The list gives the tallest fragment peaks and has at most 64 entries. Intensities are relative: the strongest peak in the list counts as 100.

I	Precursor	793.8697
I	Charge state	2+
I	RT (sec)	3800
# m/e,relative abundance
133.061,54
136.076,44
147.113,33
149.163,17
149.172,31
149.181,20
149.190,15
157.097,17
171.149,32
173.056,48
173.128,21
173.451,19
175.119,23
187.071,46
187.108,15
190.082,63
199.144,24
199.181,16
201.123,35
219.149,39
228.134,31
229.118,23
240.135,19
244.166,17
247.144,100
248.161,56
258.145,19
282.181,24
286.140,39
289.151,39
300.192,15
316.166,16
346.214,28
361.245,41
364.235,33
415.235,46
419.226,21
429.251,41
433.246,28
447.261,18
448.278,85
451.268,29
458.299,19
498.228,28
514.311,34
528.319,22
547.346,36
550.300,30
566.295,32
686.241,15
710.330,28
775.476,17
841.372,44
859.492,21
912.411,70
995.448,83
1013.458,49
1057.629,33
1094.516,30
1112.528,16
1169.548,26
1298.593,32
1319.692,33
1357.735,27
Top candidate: LIHGEC(cam)MATVGEVGN 99%
Modifications: carbamidomethylation on C6 | Cleavages seen: 11 of 14 | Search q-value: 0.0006 | Peptide ends: one end was not made by the enzyme
Assigned peaks: b9-H2O at 995.448, b8 at 912.411, y2 at 190.082, y1 at 133.061, b9 at 1013.458, y2-NH3 at 173.056, b7 at 841.372, y3 at 289.151, internal VGE at 286.140, b3 at 364.235, b12 at 1298.593, b10-H2O at 1094.516, b5 at 550.300, b9-H2O++ at 498.228, b6 at 710.330, b11 at 1169.548, internal TVG-H2O at 240.135, internal TVG at 258.145, a2 at 199.181, b10 at 1112.528

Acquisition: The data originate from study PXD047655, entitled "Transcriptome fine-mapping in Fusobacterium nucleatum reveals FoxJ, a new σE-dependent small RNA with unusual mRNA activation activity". The sample derives from Fusobacterium nucleatum subsp. nucleatum ATCC 23726. Experimental condition: strain: ATCC 23726; material: cells; genome: NZ_CP028109.1. The proteins were cleaved with trypsin. Acquired on Orbitrap Fusion with HCD.